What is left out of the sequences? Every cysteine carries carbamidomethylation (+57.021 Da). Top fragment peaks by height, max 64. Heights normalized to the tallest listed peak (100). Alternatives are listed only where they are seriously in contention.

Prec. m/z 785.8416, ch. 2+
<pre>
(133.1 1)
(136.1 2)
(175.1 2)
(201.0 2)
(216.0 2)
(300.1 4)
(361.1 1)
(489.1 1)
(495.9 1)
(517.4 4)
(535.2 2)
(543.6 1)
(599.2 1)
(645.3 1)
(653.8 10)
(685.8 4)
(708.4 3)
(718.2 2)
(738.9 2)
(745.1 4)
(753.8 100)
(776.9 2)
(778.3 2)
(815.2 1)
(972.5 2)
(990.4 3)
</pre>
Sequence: AECRPAASENYM[+15.9949]R (confidence 90%)
Mods: oxidation on M12
Molecular formula: C62H99N21O23S2
Monoisotopic mass: 1569.6664 Da
Matched intensity: 10%
Backbone bonds with an ion: 4 of 12
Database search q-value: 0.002
Peak identities: {"y1": 175.1, "y11²⁺": 685.8, "b2": 201.0, "b4": 517.4, "b9": 972.5, "Imm-Y": 136.1}

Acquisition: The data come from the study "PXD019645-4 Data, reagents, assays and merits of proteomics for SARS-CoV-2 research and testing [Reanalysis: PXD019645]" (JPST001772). Enzymatic digestion was performed using trypsin. Acquisition was done on Orbitrap Fusion Lumos. The fragment scans are low resolution (about ±0.5 m/z).